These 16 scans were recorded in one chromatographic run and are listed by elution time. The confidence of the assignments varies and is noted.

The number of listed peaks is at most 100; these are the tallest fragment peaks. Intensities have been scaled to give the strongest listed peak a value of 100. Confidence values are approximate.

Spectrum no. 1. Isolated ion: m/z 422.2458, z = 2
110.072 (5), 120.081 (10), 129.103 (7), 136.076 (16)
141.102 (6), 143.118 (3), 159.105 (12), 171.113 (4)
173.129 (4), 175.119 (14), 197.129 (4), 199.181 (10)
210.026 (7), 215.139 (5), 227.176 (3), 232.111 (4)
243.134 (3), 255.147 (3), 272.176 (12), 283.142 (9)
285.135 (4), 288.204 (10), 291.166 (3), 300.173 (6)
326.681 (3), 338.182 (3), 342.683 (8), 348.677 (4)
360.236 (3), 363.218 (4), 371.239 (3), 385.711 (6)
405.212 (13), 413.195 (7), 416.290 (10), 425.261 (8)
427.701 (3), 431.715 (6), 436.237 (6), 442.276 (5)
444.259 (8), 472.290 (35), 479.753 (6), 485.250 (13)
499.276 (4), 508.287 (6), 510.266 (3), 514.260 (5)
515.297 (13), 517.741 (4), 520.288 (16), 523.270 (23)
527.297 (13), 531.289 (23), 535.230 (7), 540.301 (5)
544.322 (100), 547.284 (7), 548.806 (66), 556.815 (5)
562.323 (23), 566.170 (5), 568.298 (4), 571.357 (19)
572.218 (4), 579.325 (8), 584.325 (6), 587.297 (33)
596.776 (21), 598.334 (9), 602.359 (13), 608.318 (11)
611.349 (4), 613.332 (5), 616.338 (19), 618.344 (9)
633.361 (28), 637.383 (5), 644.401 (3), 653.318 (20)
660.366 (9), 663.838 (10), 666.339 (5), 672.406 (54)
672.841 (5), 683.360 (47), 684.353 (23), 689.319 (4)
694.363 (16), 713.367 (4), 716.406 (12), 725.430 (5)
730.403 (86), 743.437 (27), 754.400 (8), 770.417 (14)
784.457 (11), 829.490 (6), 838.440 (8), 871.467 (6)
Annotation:
| m/z | ion |
|---|---|
| 175.119 | y1 |
| 272.176 | a2 |
| 300.173 | b2 |
| 499.276 | b4 |
| 527.297 | y5-NH3 |
| 544.322 | y5 |
| 713.367 | y6-NH3 |
| 730.403 | y6 |
Interpretation: LWQAIGR - 45%; another sequence or form - 55%

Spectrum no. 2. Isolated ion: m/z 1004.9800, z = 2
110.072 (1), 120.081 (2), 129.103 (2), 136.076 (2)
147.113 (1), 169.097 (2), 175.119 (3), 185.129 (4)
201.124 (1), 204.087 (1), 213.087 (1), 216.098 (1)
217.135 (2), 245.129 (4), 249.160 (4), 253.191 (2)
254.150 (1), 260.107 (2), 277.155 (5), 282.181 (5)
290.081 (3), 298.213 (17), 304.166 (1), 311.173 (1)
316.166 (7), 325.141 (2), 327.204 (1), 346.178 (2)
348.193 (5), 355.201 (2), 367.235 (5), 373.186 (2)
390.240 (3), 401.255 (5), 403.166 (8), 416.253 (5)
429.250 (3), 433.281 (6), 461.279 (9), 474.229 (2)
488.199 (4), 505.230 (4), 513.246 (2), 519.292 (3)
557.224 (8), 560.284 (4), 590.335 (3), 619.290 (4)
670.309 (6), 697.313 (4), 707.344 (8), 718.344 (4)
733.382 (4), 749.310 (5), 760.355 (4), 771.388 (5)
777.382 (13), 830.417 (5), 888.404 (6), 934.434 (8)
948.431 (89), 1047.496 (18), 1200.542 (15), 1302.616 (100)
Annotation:
| m/z | ion |
|---|---|
| 120.081 | immonium F |
| 129.103 | y1-H2O |
| 136.076 | immonium Y |
| 147.113 | y1 |
| 169.097 | int PA |
| 185.129 | int AL |
| 213.087 | int DP |
| 217.135 | a2 |
| 245.129 | b2 |
| 249.160 | int LY-CO |
| 277.155 | int LY |
| 282.181 | int PAL |
| 316.166 | b3 |
| 348.193 | int ALY |
| 355.201 | int PSAV |
| 401.255 | a4 |
| 429.250 | b4 |
| 707.344 | b6 |
| 948.431 | y8 |
| 1047.496 | y9 |
| 1302.616 | y12 |
Interpretation: FPALYDPSAVPC[+57.0215]STC[+57.0215]PVK - 90%
Share of listed intensity explained: 58%; Protein: DNA-directed RNA polymerase III RPC6 (BN1205_006930, B9PQ98)

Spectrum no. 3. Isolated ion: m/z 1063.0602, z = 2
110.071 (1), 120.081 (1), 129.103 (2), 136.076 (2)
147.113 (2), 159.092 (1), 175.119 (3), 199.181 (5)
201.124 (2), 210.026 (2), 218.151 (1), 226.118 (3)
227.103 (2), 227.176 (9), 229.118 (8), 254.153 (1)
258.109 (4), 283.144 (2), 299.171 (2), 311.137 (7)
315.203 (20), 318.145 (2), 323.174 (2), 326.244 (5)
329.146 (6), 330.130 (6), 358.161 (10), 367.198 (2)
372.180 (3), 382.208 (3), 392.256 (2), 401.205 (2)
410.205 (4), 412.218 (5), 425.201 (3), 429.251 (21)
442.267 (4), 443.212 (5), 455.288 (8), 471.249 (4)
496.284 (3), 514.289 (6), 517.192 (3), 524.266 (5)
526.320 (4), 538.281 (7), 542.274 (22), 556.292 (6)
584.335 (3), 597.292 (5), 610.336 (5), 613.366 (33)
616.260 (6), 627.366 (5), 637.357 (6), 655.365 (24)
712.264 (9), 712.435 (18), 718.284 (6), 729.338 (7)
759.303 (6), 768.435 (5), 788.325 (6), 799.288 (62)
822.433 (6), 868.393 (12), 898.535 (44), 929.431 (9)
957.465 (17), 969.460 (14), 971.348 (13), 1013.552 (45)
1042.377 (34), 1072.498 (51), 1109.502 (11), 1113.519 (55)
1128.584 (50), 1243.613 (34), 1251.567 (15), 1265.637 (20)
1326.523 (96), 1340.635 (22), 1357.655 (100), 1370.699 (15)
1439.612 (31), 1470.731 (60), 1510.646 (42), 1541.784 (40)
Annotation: none
Interpretation: unassigned

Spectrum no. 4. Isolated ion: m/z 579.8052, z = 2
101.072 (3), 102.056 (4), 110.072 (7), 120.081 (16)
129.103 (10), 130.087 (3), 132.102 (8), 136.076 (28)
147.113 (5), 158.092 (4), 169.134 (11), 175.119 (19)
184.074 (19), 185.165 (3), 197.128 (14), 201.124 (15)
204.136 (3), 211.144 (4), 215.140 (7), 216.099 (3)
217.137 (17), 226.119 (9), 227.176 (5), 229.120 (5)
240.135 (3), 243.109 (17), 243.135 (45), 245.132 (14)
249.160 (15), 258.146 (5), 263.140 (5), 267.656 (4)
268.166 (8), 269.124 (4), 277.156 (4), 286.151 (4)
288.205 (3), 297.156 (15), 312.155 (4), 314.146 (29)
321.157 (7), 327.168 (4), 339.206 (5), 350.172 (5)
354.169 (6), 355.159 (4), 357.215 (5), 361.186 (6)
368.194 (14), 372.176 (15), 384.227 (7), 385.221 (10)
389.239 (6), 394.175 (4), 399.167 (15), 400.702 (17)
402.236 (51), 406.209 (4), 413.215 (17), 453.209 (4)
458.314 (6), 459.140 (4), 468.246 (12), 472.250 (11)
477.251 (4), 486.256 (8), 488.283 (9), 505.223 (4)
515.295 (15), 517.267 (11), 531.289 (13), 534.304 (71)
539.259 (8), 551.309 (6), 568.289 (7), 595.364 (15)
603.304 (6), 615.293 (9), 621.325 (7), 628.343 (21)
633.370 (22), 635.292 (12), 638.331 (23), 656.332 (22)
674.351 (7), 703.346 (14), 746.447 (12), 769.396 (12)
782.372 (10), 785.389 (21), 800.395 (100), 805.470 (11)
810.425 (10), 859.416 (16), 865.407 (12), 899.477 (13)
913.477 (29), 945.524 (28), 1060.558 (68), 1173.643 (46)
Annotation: none
Interpretation: unassigned

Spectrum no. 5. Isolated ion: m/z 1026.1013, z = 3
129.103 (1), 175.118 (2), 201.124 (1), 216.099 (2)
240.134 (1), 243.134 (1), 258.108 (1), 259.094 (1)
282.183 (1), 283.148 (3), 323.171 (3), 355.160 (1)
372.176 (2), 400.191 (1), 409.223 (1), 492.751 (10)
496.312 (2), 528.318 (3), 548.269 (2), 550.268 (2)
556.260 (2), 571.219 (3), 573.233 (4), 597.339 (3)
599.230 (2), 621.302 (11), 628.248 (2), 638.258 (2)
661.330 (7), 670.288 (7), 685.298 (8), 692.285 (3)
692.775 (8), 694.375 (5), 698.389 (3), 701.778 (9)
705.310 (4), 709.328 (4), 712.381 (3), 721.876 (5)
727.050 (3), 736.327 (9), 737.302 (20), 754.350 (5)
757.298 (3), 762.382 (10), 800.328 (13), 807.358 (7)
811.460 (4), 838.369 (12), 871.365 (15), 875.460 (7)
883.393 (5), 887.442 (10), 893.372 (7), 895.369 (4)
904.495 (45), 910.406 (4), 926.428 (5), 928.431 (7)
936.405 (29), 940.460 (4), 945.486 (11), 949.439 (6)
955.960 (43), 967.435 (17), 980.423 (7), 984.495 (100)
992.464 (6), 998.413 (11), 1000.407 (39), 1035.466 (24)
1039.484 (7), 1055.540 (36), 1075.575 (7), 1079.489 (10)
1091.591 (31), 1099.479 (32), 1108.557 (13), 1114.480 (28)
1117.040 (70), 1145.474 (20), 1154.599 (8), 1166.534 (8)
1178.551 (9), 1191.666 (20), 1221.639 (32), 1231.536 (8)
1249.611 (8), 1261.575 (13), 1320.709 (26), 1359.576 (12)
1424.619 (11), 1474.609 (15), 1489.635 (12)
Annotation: none
Interpretation: not identified
Some peaks fit a peptide that may have been co-isolated: EGGRPAADEDM[+15.9949]QEALEEMVEADEM[+15.9949]YAR (3+), giving y1 175.118, b4 400.191, y5 685.298, b8 754.350, y6 800.328, y7 871.365, b9 883.393, b10 998.413, y8 1000.407, y9 1099.479

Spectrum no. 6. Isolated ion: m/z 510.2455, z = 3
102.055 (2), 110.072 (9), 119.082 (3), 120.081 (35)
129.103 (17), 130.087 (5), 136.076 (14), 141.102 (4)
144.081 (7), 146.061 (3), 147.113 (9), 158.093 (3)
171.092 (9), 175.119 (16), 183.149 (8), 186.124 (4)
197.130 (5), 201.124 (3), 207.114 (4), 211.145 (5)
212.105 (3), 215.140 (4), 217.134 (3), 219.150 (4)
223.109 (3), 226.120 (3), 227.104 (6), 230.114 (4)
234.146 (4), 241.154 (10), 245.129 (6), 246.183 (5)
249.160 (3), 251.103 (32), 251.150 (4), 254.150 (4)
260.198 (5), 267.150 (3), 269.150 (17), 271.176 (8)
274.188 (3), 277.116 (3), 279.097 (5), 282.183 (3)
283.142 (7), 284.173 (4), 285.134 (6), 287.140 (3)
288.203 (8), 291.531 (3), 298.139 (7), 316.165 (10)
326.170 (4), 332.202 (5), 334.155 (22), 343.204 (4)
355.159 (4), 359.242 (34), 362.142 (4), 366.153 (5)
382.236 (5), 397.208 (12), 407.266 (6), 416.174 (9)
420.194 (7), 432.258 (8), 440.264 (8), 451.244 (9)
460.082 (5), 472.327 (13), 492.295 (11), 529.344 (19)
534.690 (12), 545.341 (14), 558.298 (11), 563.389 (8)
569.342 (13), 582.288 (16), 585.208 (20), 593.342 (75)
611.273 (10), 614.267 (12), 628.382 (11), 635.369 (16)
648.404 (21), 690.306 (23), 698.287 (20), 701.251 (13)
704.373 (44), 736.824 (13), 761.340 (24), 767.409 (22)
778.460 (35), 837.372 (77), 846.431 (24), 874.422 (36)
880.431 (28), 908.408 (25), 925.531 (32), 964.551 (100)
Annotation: none
Interpretation: unidentified

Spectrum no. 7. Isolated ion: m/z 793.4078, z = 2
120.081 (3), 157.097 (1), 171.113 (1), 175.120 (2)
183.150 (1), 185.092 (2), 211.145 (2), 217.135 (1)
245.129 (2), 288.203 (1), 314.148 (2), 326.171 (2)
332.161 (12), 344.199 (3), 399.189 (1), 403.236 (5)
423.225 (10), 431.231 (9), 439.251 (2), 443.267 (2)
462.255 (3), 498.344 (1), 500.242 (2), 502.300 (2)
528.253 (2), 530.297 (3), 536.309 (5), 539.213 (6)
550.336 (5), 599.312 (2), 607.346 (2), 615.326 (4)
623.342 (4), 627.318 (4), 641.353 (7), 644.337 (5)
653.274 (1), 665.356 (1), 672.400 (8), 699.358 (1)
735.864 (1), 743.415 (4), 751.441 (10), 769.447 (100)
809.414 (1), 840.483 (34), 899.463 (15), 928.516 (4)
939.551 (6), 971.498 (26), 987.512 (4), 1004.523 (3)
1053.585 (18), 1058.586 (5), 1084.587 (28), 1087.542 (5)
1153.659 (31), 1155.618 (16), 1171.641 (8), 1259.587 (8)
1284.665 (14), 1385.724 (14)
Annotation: none
Interpretation: no peptide assigned
Some peaks fit a peptide that may have been co-isolated: SPFVVNVAPPLDLSK (2+), giving b2 185.092, b3 332.161, b4 431.231, y4 462.255, b5 530.297, b6 644.337, y7 769.447, y8 840.483, y9 939.551

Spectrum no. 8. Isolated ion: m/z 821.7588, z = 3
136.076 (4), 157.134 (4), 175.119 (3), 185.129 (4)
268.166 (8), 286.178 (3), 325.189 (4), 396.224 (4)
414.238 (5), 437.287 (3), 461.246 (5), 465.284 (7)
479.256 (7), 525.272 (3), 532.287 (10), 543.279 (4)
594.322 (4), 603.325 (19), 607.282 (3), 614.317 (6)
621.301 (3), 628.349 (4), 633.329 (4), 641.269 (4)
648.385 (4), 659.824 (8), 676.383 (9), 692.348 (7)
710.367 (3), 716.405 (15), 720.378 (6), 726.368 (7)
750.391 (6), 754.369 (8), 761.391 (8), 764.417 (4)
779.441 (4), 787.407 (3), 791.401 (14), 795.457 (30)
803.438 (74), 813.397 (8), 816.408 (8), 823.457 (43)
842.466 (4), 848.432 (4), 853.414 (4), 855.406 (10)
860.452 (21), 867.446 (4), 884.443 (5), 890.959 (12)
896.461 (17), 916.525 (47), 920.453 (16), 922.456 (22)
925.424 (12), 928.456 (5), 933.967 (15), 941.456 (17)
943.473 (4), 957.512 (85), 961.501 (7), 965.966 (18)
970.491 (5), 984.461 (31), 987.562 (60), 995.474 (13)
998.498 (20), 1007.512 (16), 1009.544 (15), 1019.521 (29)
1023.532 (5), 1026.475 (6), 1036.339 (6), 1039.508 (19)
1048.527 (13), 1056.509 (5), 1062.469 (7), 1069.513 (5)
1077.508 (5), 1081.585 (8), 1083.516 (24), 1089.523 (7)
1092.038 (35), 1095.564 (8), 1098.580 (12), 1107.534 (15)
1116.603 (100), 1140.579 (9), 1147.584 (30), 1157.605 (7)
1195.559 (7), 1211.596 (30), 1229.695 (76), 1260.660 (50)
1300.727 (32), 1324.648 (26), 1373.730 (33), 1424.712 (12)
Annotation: none
Interpretation: unidentified
Some peaks fit a peptide that may have been co-isolated: LASAALEALSIAAASQR (2+), giving y1 175.119, b2 185.129, b5 414.238, y4 461.246, y5 532.287, y6 603.325, y7 716.405, y8 803.438, y9 916.525, y10 987.562, y11 1116.603, y13 1300.727

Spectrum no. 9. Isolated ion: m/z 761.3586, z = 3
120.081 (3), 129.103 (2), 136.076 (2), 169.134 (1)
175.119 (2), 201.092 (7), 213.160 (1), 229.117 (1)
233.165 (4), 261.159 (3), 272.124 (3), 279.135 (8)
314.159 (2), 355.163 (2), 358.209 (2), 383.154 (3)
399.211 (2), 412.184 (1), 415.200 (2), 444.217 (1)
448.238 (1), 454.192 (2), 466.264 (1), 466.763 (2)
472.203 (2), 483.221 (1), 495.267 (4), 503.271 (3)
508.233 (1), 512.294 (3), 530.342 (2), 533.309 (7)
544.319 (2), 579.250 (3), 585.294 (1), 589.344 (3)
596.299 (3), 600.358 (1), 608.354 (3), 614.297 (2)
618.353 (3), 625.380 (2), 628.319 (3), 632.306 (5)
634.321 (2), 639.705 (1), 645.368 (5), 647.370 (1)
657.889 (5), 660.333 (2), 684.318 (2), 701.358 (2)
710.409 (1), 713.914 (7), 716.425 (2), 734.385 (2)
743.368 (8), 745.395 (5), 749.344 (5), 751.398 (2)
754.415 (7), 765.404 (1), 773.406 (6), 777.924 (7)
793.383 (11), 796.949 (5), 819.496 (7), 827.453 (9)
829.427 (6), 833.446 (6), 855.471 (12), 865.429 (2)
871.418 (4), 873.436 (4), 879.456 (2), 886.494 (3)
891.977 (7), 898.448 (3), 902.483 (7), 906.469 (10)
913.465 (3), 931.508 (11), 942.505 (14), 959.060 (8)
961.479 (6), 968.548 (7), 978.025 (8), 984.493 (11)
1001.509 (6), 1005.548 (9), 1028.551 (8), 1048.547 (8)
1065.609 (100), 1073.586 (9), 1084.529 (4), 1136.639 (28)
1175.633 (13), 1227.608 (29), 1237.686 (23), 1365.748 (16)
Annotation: none
Interpretation: unknown

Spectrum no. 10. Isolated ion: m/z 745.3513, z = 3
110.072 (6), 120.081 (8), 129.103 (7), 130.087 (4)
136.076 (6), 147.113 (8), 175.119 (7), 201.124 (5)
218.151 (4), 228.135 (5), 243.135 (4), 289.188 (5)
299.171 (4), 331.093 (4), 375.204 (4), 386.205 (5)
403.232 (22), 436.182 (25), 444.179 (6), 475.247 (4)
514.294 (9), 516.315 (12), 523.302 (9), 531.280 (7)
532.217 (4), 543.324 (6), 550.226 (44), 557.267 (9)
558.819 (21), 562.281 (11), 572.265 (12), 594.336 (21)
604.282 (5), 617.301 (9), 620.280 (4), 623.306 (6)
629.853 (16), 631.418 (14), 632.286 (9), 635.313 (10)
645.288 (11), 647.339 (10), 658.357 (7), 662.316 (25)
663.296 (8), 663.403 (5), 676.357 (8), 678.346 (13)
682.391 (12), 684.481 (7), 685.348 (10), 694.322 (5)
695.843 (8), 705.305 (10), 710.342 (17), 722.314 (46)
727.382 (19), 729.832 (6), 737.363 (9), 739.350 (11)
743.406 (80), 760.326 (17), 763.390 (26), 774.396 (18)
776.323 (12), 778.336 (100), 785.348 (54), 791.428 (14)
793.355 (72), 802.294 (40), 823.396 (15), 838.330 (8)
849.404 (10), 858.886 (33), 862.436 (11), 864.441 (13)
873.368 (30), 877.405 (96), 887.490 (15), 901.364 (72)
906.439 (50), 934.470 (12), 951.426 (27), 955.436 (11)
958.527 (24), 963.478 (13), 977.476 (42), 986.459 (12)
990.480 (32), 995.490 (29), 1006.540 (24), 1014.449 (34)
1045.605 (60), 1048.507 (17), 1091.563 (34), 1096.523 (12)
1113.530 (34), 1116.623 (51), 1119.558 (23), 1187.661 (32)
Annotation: none
Interpretation: not identified
Some peaks fit a peptide that may have been co-isolated: LPLPPLPTSEAAAALAC[+57.0215]SEAQK (3+), giving y1 147.113, y4 475.247, y5 562.281, b6 631.418, y6 722.314, y7 793.355, y8 906.439, y9 977.476, y10 1048.507, b11 1116.623, b12 1187.661

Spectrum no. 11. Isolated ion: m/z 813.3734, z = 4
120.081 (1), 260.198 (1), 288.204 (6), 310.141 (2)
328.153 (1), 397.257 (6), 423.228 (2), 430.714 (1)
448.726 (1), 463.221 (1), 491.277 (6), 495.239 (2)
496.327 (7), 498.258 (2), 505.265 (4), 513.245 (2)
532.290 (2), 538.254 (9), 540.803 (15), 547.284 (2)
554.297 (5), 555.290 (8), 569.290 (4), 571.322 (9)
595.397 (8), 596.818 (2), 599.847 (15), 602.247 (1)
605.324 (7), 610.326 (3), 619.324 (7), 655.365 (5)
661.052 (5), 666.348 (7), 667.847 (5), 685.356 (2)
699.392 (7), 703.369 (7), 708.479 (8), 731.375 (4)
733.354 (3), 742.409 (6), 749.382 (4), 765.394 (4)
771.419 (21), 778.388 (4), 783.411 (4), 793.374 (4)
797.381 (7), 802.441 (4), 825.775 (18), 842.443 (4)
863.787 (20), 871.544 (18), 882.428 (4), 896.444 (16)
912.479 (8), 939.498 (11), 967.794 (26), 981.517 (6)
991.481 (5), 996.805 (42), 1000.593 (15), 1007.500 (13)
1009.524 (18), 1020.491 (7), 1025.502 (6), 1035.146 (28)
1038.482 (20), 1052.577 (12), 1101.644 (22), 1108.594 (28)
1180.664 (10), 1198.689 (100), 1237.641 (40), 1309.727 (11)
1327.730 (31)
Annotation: none
Interpretation: no confident match

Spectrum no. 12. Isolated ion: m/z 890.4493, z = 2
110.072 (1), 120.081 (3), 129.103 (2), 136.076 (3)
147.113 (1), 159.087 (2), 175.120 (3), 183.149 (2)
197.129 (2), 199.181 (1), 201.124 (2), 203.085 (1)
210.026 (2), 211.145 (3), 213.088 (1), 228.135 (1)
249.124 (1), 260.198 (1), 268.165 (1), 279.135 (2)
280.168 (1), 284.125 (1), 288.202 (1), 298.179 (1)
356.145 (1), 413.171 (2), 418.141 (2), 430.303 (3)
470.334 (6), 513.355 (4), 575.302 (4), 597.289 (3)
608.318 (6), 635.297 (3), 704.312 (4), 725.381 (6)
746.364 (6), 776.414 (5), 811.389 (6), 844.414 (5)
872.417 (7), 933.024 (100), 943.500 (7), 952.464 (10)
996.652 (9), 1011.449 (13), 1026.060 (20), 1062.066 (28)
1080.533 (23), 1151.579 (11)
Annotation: none
Interpretation: no confident match

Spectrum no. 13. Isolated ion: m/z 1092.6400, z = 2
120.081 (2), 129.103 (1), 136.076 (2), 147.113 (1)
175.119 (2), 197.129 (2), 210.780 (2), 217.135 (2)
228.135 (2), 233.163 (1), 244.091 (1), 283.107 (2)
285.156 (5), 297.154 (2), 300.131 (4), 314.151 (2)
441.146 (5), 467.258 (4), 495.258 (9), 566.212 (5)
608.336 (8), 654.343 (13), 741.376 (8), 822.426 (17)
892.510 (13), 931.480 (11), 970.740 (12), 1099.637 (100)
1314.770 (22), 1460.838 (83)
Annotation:
| m/z | ion |
|---|---|
| 120.081 | immonium F |
| 129.103 | y1-H2O |
| 147.113 | y1 |
| 228.135 | b2 |
| 244.091 | int DQ |
| 285.156 | b3 |
| 300.131 | int NGQ |
| 495.258 | b5-NH3 |
| 608.336 | b6-NH3 |
| 654.343 | int PLTDQV |
| 1099.637 | y10 |
| 1460.838 | y13 |
Interpretation: LNGQVLVFTLPLTDQVSVIK - 85%; another sequence or form - 15%
Share of listed intensity explained: 67%; Protein: Splicing factor 3A subunit 1 (SF3A1, Q15459)

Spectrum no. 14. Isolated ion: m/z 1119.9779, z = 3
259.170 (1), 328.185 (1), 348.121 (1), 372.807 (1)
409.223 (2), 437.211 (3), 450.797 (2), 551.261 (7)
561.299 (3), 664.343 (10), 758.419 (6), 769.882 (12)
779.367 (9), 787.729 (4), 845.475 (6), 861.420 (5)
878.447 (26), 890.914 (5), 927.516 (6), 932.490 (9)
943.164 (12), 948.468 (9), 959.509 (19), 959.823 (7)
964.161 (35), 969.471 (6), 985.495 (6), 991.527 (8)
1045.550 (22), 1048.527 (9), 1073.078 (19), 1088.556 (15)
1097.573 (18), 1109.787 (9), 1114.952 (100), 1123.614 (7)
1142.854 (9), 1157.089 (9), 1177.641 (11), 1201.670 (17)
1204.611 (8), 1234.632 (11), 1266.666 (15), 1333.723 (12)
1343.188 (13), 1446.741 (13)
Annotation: none
Interpretation: not identified

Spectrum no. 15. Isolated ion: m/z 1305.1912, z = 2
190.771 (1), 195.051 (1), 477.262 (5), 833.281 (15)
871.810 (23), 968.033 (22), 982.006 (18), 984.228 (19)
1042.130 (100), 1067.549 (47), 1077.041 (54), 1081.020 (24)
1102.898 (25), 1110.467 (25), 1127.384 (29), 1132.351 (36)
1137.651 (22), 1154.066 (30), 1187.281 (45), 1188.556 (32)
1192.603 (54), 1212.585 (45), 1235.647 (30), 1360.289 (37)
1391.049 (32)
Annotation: none
Interpretation: no reliable match

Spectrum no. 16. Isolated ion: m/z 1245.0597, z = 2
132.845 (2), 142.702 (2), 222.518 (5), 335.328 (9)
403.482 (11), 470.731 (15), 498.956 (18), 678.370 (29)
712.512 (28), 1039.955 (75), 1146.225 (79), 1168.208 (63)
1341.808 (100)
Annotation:
| m/z | ion |
|---|---|
| 678.370 | y5 |
Interpretation: [-17.0265]-QQEATPRASEEC[+57.0215]QPESRIDM[+15.9949]K - 50%; another sequence or form - 50%

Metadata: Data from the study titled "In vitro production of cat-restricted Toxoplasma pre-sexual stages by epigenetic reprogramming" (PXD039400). The study's record names Homo sapiens and Toxoplasma gondii RH. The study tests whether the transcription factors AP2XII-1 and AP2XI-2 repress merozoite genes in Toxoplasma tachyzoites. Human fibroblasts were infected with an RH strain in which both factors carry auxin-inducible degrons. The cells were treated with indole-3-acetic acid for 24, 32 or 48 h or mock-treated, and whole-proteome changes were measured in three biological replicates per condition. Infected human fibroblasts were lysed in cell lysis buffer. Proteins were stacked on a NuPAGE gel and digested in-gel with trypsin. NanoLC-MS/MS used a 200 cm µPAC column, a 360-min gradient and a Q Exactive HF. Sample conditions: strain: RH AP2XII-1 mAID / AP2XI-2 mAID; material: infected human foreskin fibroblast cells; genotype: AP2XII-1 and AP2XI-2 conditional double knockdown (auxin-inducible degron); treatment: indole-3-acetic acid (AP2 depletion); time: 48 h; medium: DMEM with 10% fetal bovine serum. Proteins were cut into peptides with trypsin. The data come from Q Exactive HF.